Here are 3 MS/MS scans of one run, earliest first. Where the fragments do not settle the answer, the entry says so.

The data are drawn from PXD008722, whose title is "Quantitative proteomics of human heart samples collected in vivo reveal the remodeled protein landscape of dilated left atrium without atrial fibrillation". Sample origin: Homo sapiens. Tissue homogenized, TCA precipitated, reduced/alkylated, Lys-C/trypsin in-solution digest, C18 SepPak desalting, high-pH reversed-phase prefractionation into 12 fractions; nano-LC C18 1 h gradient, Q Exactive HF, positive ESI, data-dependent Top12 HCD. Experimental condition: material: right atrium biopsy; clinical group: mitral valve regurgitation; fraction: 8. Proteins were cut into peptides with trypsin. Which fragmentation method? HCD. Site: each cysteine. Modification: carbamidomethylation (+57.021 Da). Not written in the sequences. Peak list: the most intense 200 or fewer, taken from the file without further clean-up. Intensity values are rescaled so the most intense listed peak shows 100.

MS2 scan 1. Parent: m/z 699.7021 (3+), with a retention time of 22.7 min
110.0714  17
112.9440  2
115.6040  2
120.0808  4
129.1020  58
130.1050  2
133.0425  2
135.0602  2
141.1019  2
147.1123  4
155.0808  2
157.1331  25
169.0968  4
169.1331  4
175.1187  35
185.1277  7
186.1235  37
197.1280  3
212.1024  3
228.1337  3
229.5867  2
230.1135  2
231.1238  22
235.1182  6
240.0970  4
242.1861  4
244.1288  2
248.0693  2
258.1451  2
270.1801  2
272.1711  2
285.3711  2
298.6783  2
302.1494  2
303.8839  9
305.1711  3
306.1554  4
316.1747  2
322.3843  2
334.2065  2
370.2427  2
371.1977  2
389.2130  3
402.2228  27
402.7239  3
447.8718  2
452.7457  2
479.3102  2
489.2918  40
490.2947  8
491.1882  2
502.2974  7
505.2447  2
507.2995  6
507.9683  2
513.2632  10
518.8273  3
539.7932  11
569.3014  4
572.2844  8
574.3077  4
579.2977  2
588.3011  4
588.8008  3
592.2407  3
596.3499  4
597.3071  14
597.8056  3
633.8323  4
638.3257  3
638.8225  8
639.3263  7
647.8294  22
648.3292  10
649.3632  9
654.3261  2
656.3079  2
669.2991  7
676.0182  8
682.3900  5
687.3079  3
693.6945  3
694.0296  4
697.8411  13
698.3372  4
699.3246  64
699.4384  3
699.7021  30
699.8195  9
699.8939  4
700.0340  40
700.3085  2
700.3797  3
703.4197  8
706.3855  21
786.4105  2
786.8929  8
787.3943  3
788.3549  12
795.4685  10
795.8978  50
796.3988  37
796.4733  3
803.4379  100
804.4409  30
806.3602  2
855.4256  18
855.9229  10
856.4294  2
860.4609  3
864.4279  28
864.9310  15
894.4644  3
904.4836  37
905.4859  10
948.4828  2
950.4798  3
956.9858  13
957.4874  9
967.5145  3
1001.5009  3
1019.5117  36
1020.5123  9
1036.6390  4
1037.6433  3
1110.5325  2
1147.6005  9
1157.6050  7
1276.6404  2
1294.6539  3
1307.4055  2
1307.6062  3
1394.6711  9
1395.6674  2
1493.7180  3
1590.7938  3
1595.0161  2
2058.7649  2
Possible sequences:
  ALGKHPVSCKDTPGFIVN(deam)R (98%)
Modified residues: deamidation on N18; Intensity explained: 73%; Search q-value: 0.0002; Neutral mass: 2096.084 Da
Peak assignments:
110.0714 immonium H
120.0808 immonium F
133.0425 immonium C(cam)
155.0808 int. PG
157.1331 a2
169.1331 int. PV-CO
175.1187 y1
185.1277 b2
186.1235 int. GK
197.1280 int. PV
235.1182 int. HP
244.1288 int. KD
248.0693 int. SC
302.1494 int. PGF
370.2427 b4
389.2130 y3
402.2228 y7++
402.7239 y7++ isotope
452.7457 y8++
479.3102 a5
489.2918 b5-H2O
490.2947 b5-H2O isotope
491.1882 int. SCKD
502.2974 y4
507.2995 b5
539.7932 b10++
572.2844 int. PVSCK
574.3077 y10++
588.3011 b11-H2O++
588.8008 b11-H2O++ isotope
597.3071 b11++
597.8056 b11++ isotope
638.3257 y17+++
638.8225 b12-H2O++
639.3263 b12-H2O++ isotope
647.8294 b12++
648.3292 b12++ isotope
649.3632 y5
654.3261 y11++
676.0182 y18+++
687.3079 int. PVSCKD
693.6945 parent-H2O+++
694.0296 parent-H2O+++ isotope
697.8411 y12++
698.3372 y12++ isotope
699.7021 parent+++
700.0340 parent+++ isotope
703.4197 b7
706.3855 y6
786.4105 y7-NH3
786.8929 y14-H2O++
787.3943 y14-H2O++ isotope
795.8978 y14++
796.3988 y14++ isotope
803.4379 y7
804.4409 y7 isotope
855.4256 y15-H2O++
855.9229 y15-H2O++ isotope
856.4294 y15-H2O++ 2nd isotope
864.4279 y15++
864.9310 y15++ isotope
904.4836 y8
905.4859 y8 isotope
950.4798 b9
956.9858 y17++
957.4874 y17++ isotope
1001.5009 y9-H2O
1019.5117 y9
1020.5123 y9 isotope
1147.6005 y10
1276.6404 b12-H2O
1294.6539 b12
1394.6711 y12
1395.6674 y12 isotope
1590.7938 y14

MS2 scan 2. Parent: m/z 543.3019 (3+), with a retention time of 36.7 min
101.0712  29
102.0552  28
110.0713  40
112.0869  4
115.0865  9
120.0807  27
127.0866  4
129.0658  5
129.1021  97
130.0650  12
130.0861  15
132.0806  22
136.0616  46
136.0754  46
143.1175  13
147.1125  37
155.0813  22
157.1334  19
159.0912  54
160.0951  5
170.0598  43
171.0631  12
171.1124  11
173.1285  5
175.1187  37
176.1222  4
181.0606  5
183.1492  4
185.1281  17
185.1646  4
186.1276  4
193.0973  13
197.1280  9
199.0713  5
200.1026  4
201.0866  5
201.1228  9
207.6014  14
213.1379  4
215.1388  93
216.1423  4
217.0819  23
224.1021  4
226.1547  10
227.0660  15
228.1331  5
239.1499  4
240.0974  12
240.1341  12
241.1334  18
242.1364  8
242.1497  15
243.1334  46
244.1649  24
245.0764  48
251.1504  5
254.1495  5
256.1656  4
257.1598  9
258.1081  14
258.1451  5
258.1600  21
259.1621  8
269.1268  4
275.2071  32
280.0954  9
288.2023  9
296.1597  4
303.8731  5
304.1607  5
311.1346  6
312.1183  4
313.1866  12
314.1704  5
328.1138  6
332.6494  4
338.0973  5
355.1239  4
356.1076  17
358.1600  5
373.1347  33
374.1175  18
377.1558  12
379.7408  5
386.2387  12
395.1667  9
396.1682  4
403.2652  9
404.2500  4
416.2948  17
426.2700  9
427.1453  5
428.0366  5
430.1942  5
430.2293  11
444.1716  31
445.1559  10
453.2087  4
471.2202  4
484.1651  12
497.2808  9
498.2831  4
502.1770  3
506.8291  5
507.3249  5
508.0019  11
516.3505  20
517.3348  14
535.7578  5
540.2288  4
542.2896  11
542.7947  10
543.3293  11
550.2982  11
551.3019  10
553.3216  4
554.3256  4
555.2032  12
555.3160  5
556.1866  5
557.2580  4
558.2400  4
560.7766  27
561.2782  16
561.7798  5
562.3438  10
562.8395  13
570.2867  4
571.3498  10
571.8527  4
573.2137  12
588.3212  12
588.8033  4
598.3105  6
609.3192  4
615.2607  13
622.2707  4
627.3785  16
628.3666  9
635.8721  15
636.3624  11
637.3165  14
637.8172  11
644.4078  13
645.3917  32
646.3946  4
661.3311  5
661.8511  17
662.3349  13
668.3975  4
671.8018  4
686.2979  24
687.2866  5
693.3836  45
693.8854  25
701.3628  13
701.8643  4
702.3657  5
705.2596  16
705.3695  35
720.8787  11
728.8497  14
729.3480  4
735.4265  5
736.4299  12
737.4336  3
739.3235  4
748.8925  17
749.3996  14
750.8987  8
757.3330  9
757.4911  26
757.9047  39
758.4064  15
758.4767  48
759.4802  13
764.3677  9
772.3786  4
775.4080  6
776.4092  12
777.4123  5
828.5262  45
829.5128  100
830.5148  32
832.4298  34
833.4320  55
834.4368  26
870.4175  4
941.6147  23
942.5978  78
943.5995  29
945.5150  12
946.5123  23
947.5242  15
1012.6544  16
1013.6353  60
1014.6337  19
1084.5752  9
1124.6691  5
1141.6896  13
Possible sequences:
  IEDEQALAIQ(deam)LQKK (90%)
Modified residues: deamidation on Q10; Intensity explained: 41%; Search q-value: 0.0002; Neutral mass: 1626.884 Da
Peak assignments:
101.0712 immonium Q
102.0552 immonium E
129.1021 y1-H2O
130.0861 y1-NH3
147.1125 y1
215.1388 a2
216.1423 a2 isotope
243.1334 b2
256.1656 int. ALA
275.2071 y2
313.1866 int. QAL
314.1704 int. AIQ(deam)
355.1239 int. DEQ-H2O
356.1076 int. EDE-H2O
358.1600 b3
373.1347 int. DEQ
374.1175 int. EDE
379.7408 y6++
386.2387 y3-NH3
403.2652 y3
444.1716 int. DEQA
502.1770 int. EDEQ
507.3249 y9++
516.3505 y4
562.8395 y10-NH3++
571.3498 y10++
571.8527 y10++ isotope
615.2607 b5
628.3666 y5-NH3
635.8721 y11++
645.3917 y5
646.3946 y5 isotope
686.2979 b6
693.3836 y12++
693.8854 y12++ isotope
748.8925 y13-H2O++
749.3996 y13-H2O++ isotope
757.9047 y13++
758.4064 y13++ isotope
758.4767 y6
759.4802 y6 isotope
829.5128 y7
830.5148 y7 isotope
870.4175 b8
942.5978 y8
943.5995 y8 isotope
1013.6353 y9
1014.6337 y9 isotope
1124.6691 y10-NH3
1141.6896 y10

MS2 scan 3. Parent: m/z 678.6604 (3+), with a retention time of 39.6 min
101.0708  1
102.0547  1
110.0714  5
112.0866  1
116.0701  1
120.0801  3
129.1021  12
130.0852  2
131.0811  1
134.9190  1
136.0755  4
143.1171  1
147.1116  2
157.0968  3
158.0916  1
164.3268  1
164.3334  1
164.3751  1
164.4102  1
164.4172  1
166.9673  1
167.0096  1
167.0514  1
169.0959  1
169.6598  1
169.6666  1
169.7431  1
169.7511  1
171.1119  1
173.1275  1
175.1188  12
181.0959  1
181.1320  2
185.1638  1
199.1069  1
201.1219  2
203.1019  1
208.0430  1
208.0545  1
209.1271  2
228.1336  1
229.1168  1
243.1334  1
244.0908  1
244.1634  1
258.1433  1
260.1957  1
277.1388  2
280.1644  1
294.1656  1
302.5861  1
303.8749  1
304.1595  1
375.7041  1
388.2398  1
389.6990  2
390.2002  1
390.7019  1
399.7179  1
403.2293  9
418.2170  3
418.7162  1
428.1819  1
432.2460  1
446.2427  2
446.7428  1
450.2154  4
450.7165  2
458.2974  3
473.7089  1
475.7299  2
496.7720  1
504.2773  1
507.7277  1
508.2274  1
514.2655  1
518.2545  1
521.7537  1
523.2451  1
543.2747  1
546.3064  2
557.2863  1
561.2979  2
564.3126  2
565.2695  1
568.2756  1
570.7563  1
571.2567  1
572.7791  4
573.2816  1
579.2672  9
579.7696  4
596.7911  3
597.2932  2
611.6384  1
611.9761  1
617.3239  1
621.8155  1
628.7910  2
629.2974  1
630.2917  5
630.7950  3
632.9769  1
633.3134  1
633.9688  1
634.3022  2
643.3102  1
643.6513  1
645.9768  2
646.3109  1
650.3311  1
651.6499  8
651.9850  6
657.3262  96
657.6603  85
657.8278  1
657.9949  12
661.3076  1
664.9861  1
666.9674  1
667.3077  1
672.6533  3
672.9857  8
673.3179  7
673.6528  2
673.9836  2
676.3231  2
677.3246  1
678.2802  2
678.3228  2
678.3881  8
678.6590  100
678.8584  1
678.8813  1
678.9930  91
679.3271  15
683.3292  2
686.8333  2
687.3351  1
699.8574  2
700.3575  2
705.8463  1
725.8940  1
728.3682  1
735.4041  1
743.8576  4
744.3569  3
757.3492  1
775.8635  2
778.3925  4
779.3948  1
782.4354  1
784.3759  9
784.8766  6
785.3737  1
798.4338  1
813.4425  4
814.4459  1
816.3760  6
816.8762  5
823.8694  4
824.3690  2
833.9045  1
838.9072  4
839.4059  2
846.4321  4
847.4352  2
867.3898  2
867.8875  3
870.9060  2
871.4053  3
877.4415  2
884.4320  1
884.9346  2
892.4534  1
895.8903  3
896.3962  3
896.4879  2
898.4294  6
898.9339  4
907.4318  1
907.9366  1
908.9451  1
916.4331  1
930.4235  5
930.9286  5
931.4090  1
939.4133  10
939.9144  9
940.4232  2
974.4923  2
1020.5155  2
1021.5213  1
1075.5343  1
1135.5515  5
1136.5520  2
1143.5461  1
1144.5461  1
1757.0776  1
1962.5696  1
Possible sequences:
  HRLQNEIEDLM(ox)VDVER with a sodium ion in place of a proton (+21.982 Da) (unlocalised) (40%)
Neutral mass: 2032.959 Da
Peak assignments:
101.0708 immonium Q
102.0547 immonium E
110.0714 immonium H
112.0866 immonium R-NH3
158.0916 y1-NH3
175.1188 y1
277.1388 b2-NH3
294.1656 b2
304.1595 y2
389.6990 b6++
390.2002 b6++ isotope
390.7019 b6++ 2nd isotope
403.2293 y3
446.2427 b7++
446.7428 b7++ isotope
475.7299 y8-CH4SO++
507.7277 y8++
508.2274 y8++ isotope
518.2545 y4
570.7563 b9-NH3++
571.2567 b9-NH3++ isotope
579.2672 b9++
579.7696 b9++ isotope
596.7911 y10-CH4SO++
597.2932 y10-CH4SO++ isotope
617.3239 y5
628.7910 y10++
629.2974 y10++ isotope
632.9769 y15+++
633.3134 y15+++ isotope
657.3262 parent-CH4SO+++
657.6603 parent-CH4SO+++ isotope
657.9949 parent-CH4SO+++ 2nd isotope
672.6533 parent-H2O+++
672.9857 parent-NH3+++
673.3179 parent-NH3+++ isotope
673.6528 parent-NH3+++ 2nd isotope
673.9836 parent-NH3+++ 3rd isotope
678.6590 parent+++
678.9930 parent+++ isotope
679.3271 parent+++ 2nd isotope
700.3575 y6-CH4SO
778.3925 b6
779.3948 b6 isotope
813.4425 y7-CH4SO
814.4459 y7-CH4SO isotope
816.3760 b13++
816.8762 b13++ isotope
838.9072 y14-CH4SO++
839.4059 y14-CH4SO++ isotope
870.9060 y14++
871.4053 y14++ isotope
877.4415 y7
930.4235 b15++
930.9286 b15++ isotope
1020.5155 b8
1021.5213 b8 isotope